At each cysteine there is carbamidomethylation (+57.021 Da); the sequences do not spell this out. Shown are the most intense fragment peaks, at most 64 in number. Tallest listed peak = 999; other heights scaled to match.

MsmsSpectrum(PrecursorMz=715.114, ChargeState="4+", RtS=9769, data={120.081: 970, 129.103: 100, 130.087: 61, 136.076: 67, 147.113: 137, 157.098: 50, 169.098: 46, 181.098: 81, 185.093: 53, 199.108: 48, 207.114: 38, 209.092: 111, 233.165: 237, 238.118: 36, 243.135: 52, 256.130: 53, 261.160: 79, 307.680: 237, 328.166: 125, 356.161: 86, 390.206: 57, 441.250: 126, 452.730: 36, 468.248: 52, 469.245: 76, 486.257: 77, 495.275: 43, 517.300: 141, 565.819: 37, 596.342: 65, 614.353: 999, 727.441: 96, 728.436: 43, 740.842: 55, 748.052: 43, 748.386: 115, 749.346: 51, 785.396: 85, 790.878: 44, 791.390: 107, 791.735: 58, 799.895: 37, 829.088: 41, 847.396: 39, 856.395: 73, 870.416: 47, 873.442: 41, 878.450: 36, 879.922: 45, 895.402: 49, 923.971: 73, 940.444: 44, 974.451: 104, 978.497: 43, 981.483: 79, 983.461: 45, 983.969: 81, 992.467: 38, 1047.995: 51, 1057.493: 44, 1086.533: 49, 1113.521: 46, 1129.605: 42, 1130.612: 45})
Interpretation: EPFLEATDNSHLRSMPASFLPPSSVK
Conf.: good
Mods: none
Monoisotopic mass: 2856.4116 Da
Share of listed intensity explained: 68%
Bond coverage: 6 of 25
Species: Homo sapiens
Precursor neutral mass: 2856.427 Da
Order not fixed by the main ion series: E1-E5, A6-S18, P22-V25
Interpreted peaks: 614.35 is y6 | 120.08 is immonium F | 233.17 is int. FL-CO | 307.68 is y6(2+) | 517.30 is y5 | 147.11 is y1 | 209.09 is b2-H2O | 129.10 is y1-H2O | 727.44 is y7 | 356.16 is b3-H2O | 983.97 is b18-H2O(2+) iso1 | 261.16 is int. FL | 469.25 is b4-H2O | 856.40 is b15-NH3(2+) | 596.34 is y6-H2O | 130.09 is y1-NH3 | 390.21 is int. FLE | 256.13 is int. PAS | 185.09 is int. PS | 243.14 is int. LE | 468.25 is int. PPSSV | 157.10 is int. PS-CO | 199.11 is a2 | 169.10 is int. PA | 983.46 is b18-H2O(2+) | 1057.49 is b19-NH3(2+) | 790.88 is b14-NH3(2+) | 940.44 is b17-NH3(2+) | 748.05 is y21(3+) | 992.47 is b18(2+) | 238.12 is int. PAS-H2O

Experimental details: The sample was sourced from Homo sapiens. Conditions of this sample: method: Q Exactive, LC-MS/MS. The digest was prepared with trypsin. Fragmentation was done with HCD.